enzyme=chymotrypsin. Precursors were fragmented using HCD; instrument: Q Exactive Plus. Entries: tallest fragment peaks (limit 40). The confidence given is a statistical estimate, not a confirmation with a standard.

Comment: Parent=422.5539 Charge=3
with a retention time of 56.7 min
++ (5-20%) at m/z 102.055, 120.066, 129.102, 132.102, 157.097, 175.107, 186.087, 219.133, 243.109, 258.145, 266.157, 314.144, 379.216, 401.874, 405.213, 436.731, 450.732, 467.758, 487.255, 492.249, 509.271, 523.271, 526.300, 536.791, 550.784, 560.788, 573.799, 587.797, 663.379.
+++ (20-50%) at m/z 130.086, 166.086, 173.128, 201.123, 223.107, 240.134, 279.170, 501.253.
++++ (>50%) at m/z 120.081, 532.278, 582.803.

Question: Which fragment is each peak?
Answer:
166.086	y1
663.379	y5
467.758	y7^2
532.278	y8^2
582.803	y9^2
436.731	b7^2
501.253	b8^2
550.784	b9^2
523.271	y8-H2O^2
573.799	y9-H2O^2
492.249	b8-H2O^2
175.107	a2
102.055	immonium E
120.081	immonium F

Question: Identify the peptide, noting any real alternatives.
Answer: TTERDLREVF, 99%

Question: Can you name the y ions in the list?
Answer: y1, y5, y7, y8 and y9.

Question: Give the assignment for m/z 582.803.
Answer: What appears at m/z 582.803 is y9^2, namely the last 9 residues (TERDLREVF), charge 2+.

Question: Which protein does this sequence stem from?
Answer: Transformer-2 protein homolog alpha (TRA2A, Q13595), residues 130 to 139 (other genes whose proteins hold it: 1).